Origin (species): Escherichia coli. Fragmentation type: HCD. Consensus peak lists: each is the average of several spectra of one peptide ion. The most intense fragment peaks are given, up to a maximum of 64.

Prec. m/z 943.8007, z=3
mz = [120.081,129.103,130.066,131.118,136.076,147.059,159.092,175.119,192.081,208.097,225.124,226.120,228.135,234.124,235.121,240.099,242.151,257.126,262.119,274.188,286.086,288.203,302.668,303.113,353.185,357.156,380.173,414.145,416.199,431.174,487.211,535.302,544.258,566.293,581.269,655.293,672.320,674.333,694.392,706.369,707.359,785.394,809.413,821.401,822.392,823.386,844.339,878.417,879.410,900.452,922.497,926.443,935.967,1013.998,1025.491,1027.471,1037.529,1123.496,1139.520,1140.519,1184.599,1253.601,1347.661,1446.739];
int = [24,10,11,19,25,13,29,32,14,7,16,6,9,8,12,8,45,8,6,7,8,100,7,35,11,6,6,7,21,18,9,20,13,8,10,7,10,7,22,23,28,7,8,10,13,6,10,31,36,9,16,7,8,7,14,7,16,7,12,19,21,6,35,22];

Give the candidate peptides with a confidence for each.
LQM(+43.99)QQLQQNNIVYFDLDKYDIR
Conf.: 0.99

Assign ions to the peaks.
175.119 y1, 288.203 y2, 566.293 y4, 694.392 y5, 809.413 y6, 922.497 y7, 1037.529 y8, 1184.599 y9, 1347.661 y10, 674.333 y10^2, 1446.739 y11, 242.151 b2, 1013.998 y16-NH3^2, 225.124 b2-NH3, 655.293 b5-H2O, 1139.520 b9-NH3, 228.135 internal NI, 257.126 internal QQ, 357.156 internal QNN, 120.081 Imm-F, 136.076 Imm-Y

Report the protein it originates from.
Peptidoglycan-associated lipoprotein (pal, P0A912), residues 60 to 81.

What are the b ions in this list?
b2.